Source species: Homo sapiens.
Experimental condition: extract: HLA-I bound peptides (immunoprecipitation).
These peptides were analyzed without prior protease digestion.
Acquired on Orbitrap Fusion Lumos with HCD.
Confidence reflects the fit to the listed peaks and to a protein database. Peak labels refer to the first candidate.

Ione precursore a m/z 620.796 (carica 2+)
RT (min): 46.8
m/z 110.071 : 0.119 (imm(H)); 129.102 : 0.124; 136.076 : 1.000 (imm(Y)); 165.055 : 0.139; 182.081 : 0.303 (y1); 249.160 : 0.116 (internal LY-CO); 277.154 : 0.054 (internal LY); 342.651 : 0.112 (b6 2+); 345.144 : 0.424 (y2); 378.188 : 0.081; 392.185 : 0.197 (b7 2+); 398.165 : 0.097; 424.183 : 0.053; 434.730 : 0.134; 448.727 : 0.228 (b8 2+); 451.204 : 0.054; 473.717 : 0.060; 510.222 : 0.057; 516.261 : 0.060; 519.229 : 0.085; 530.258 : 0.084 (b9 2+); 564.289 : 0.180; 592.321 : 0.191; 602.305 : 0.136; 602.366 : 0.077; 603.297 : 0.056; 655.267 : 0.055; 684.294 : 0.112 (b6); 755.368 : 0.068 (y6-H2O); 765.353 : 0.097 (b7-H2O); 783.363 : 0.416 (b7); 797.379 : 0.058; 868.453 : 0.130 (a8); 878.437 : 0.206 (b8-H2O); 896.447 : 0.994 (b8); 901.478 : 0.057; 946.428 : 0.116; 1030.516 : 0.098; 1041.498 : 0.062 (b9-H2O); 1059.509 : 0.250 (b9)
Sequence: KSDHTDVLYY
Reliability: fairly confident
Other contenders: n/a
Chemical formula: C56H81N13O19; Theoretical neutral mass: 1239.5772 Da; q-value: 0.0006; Protein: Transcriptional protein SWT1 (SWT1, Q5T5J6); Order not fixed by the main ion series: K1-D6